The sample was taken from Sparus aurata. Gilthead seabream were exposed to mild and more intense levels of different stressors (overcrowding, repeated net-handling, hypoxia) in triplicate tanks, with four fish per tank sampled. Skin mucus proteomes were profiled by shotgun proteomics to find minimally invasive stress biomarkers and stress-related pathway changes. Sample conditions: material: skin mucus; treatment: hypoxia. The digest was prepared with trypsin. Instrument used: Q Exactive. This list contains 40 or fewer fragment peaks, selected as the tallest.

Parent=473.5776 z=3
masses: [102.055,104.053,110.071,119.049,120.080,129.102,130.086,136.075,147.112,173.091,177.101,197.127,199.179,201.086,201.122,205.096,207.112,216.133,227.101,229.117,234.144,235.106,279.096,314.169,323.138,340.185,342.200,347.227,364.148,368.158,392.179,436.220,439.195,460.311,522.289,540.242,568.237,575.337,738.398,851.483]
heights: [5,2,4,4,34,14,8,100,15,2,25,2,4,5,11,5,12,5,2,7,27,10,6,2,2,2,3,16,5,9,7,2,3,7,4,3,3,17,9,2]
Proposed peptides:
  GFYAELYDIISK, probability 99%
Formula: C68H99N13O20; Mass error: -1.4 ppm; Matched intensity: 93%; Taxon: Sparus aurata; Order taken from the database: G1-F2
Ions assigned:
102.06,Imm-E
120.08,Imm-F
129.10,y1-H2O
130.09,y1-NH3
136.08,Imm-Y
147.11,y1
173.09,int. AE-CO
177.10,a2
201.09,int. AE
201.12,int. IS
205.10,b2
207.11,int. YA-CO
216.13,y2-H2O
229.12,int. DI
234.14,y2
235.11,int. YA
279.10,int. YD
314.17,int. AEL
342.20,int. DII
347.23,y3
364.15,int. YAE
368.16,b3
392.18,int. LYD
439.20,b4
460.31,y4
540.24,a5
568.24,b5
575.34,y5
738.40,y6
851.48,y7